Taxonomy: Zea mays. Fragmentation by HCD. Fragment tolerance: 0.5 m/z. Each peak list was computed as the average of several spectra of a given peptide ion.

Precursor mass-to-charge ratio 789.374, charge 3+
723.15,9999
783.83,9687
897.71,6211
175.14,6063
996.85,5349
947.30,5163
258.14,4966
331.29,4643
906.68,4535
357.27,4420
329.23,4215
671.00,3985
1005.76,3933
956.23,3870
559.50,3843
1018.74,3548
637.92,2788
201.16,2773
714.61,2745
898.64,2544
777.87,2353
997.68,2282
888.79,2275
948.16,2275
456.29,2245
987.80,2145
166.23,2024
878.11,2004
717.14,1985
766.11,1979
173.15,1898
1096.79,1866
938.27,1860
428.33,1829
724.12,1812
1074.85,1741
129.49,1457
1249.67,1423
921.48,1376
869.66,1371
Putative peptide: AEGVVVGGHDGRDVNEAEEDRR
Assignment confidence: high, 99%
Modified residues: none
Molecular formula: C94H152N34O38
Calculated mass: 2365.1007 Da
Cleavages seen: 11 of 21
Residues whose order the peaks leave open: G8-D10, G11-D13, V14-D20
Identified fragments:
y1: 175.14
y2: 331.29
y2(2+): 166.23
y15(2+): 878.11
y16(2+): 906.68
y17(2+): 956.23
y17(3+): 637.92
y18(2+): 1005.76
y18(3+): 671.00
y21(3+): 766.11
b2: 201.16
b3: 258.14
b4: 357.27
b5: 456.29
b10: 921.48
b13: 1249.67
b20(2+): 1018.74
b21(2+): 1096.79
y12-H2O(2+): 714.61
a2: 173.15
a4: 329.23
y3-H2O or a5: 428.33
y9(2+) or b12-NH3(2+): 559.50